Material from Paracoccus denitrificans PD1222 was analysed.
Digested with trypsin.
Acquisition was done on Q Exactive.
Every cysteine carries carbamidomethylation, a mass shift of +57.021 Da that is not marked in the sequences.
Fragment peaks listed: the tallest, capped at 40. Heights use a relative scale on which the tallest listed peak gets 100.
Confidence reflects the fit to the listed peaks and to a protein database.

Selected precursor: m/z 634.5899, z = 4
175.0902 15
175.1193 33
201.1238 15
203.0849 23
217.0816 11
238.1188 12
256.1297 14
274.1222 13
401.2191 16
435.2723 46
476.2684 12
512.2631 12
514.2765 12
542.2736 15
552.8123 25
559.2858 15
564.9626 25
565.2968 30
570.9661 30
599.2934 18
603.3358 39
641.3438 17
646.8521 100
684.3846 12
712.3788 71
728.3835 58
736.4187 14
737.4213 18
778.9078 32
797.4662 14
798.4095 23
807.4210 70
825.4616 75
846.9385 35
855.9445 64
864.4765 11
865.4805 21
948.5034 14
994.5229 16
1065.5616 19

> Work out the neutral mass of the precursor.
Neutral mass: 2534.330 Da; formula: (m/z − 1.00728) × 4.

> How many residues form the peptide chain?
23 residues long.

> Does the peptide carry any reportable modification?
No, nothing to report.

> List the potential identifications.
{"LSFGHVALPGTYSTSITRPDLFR": 0.99}

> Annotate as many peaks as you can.
y1 at 175.12, b2 at 201.12, int PGT-H2O at 238.12, int PGT at 256.13, y3 at 435.27, a5 at 514.28, b5 at 542.27, y9²⁺ at 552.81, y15³⁺ at 570.97, y10²⁺ at 603.34, b6 at 641.34, y11²⁺ at 646.85, a7 at 684.38, b7 at 712.38, y12²⁺ at 728.38, y13²⁺ at 778.91, a8 at 797.47, y14-H2O²⁺ at 798.41, y14²⁺ at 807.42, b8 at 825.46, y15-H2O²⁺ at 846.94, y15²⁺ at 855.94
Probable co-eluting peptide: MAAEQFLAMVR, charge 2, m/z 633.82; its peaks: b2 at 203.08, b3 at 274.12, y4 at 476.27, y6 at 736.42, y7 at 864.48